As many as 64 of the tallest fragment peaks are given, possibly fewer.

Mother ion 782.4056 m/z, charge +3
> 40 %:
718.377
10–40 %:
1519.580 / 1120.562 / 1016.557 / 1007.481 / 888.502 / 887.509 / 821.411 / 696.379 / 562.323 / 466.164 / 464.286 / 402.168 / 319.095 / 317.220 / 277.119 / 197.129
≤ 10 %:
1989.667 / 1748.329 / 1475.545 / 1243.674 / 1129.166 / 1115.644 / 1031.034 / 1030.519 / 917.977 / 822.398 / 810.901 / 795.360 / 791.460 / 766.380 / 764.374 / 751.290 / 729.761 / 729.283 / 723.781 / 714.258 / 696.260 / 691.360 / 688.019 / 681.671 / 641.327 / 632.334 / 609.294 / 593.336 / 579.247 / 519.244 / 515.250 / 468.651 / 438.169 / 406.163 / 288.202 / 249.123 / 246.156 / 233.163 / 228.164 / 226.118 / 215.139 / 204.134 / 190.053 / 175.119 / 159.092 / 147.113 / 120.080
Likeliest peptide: LTAPQTLADNTVIWGSDHHIR
Conf.: confident
Alternatives: none
Theoretical neutral mass: 2344.1924 Da | Organism: Trichoplusia ni | Measured neutral mass: 2344.195 Da
Peak identities:
1007.481  y8
1120.562  y9
821.411  y7
562.323  y4
197.129  b2-18
175.119  y1
764.374  y6
159.092  imm(W)
1030.519  y18(2+)
288.202  y2
917.977  y16(2+)
766.380  y13-18(2+)
810.901  y14(2+)
215.139  b2

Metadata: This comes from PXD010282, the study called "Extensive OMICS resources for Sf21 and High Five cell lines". Organisms in this study: Spodoptera frugiperda and Trichoplusia ni. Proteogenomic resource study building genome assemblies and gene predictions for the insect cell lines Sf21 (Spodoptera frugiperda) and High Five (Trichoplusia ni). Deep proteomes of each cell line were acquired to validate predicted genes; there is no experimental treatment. Enzymatic digestion was performed using trypsin. These are deconvoluted peaks, so an ion of higher charge, the precursor included, can appear at its 1+ m/z.